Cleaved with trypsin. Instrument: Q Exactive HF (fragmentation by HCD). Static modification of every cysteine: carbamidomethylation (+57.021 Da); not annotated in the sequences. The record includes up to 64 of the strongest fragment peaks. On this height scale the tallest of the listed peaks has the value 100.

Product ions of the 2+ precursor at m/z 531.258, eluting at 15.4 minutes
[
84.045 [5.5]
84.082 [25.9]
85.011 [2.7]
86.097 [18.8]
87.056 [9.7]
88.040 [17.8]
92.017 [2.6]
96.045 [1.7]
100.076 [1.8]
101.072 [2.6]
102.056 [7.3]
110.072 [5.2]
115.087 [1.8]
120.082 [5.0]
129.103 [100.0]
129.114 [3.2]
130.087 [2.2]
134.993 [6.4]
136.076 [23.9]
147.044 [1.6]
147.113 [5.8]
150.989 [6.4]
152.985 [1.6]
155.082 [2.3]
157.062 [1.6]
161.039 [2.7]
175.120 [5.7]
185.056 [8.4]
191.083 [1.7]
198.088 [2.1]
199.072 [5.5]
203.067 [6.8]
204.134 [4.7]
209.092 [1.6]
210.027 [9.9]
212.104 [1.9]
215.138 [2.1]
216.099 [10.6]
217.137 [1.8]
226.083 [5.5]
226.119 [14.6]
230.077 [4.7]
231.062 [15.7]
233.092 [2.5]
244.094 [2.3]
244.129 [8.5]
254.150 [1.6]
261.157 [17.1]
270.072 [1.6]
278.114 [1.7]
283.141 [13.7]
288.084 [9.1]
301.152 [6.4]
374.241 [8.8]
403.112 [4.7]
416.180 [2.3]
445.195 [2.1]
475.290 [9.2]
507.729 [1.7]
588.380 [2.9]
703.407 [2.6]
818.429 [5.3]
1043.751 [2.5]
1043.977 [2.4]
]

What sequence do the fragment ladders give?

Charge 2+ and m/z 531.258 put the neutral mass of the precursor at 1060.501 Da.

In the y series, reading runs from the C-terminus and begins at water plus a proton (19.018):
y1 147.113: +128.095 = K
y2 204.134: +57.021 = G
y3 261.157: +57.023 = G
y4 374.241: +113.084 = L/I
y5 475.290: +101.049 = T
y7 703.407: +228.117 = a gap consistent with D + L/I, or E + V
y8 818.429: +115.022 = D
Gap from the last y ion to MH+: 243.08 = a gap consistent with D + Q, or E + N

So far the sequence reads (243.08 Da)D(228.117 Da)TLGGK, with masses in place of the unread parts. I and L are not distinguished.

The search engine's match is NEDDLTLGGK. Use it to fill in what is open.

NE accounts for the 243.08 gap (calc. 243.086).
DL accounts for the 228.117 gap (calc. 228.111).
Its calculated mass is 1060.504 Da, and the precursor gives 1060.501.

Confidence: confident, 99%
What each peak is: 84.05 -> imm(E-H2O); 84.08 -> imm(K-NH3); 86.10 -> imm(L/I); 87.06 -> a1; 88.04 -> imm(D); 102.06 -> imm(E); 129.10 -> y1-H2O; 130.09 -> y1-NH3; 147.11 -> y1; 204.13 -> y2; 216.10 -> a2; 226.08 -> b2-H2O; 244.09 -> b2; 244.13 -> y3-NH3; 261.16 -> y3; 374.24 -> y4; 445.20 -> int DDLT; 475.29 -> y5; 703.41 -> y7; 818.43 -> y8